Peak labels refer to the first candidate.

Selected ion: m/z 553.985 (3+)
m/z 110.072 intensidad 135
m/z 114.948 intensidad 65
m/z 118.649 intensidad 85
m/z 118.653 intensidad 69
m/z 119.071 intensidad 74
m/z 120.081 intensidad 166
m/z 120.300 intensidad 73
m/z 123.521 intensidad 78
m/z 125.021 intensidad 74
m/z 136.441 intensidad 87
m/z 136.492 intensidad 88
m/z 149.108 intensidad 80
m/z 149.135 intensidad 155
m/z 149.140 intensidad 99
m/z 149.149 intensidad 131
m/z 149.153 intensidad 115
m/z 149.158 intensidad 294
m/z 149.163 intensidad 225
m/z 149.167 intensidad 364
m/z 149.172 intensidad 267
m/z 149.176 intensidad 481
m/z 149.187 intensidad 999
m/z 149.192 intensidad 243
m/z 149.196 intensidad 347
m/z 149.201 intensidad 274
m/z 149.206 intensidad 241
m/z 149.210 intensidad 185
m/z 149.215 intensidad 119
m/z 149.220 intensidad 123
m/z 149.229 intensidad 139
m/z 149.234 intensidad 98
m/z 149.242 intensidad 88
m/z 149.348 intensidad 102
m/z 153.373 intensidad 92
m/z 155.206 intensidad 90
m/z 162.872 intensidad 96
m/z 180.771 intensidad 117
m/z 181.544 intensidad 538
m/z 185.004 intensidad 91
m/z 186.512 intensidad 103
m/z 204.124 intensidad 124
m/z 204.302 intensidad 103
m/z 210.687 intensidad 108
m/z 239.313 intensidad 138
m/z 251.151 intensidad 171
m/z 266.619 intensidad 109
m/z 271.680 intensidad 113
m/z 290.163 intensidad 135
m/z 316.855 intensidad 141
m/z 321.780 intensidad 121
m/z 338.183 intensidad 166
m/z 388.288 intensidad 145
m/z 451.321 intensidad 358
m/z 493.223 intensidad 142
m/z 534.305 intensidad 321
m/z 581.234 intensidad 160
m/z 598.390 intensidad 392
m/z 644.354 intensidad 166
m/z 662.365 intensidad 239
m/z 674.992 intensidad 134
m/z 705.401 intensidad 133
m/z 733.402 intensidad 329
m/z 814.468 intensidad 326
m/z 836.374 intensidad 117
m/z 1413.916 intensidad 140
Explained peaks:
- 451.321: y1
- 598.390: y2
- 814.468: y4
- 705.401: y10(2+)
- 251.151: b2
- 338.183: b3
- 534.305: b5
- 662.365: b6
- 733.402: b7
- 644.354: b6-H2O
- 110.072: immonium H
- 120.081: immonium F
Peptide: HISPVQALSEFK[TMTpro]
Estimated confidence: 99%
Mods: a TMTpro tag on K12
Molecular formula: C70[13C]7H123N17[15N]2O21
Theoretical neutral mass: 1658.9316 Da
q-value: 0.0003
Precursor neutral mass: 1658.933 Da

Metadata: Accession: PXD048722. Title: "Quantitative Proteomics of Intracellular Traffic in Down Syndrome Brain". Origin (species): Mus musculus. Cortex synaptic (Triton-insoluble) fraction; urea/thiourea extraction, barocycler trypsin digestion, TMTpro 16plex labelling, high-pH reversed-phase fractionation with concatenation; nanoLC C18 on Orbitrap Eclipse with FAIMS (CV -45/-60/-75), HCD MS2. Digestion protease: trypsin.